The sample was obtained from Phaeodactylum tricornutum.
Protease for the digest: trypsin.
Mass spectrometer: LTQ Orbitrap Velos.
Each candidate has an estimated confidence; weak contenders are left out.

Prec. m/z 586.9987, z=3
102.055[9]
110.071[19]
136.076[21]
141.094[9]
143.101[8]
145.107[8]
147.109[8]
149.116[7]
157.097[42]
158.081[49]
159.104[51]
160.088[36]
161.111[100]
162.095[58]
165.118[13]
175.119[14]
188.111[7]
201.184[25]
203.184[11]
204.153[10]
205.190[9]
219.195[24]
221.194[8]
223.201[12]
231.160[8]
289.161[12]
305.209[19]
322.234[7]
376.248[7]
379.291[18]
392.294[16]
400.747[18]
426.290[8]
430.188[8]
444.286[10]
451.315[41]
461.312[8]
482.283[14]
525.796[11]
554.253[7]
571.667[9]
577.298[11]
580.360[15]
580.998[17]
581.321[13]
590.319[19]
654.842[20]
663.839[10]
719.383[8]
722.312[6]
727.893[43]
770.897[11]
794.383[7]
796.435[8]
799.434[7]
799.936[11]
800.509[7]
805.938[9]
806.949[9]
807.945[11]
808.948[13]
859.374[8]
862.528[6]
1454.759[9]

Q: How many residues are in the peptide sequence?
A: 9 residues long.

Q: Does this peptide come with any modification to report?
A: Yes, the peptide bears an iTRAQ 8-plex tag on the N-terminus, deamidation on Q7 and an iTRAQ 8-plex tag on K9.

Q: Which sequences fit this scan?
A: (itraq8)-RPLEYSQ(deam)EK(itraq8) (99%)

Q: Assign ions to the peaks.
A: y1 (451.315) | y2 (580.360) | y4 (796.435) | b1 (461.312) | b1++ (231.160) | b4++ (400.747) | b5++ (482.283) | b6++ (525.796) | b7++ (590.319) | b8++ (654.842) | p-H2O+++ (580.998) | p-NH3+++ (581.321) | imm. E (102.055) | imm. Y (136.076)

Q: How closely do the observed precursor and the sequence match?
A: The calculated m/z comes out at 586.9997, for an error of -1.7 ppm.

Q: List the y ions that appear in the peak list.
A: y1, y2 and y4.

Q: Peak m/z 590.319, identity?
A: m/z 590.319 = b7++; the first 7 residues (RPLEYSQ), charge 2+.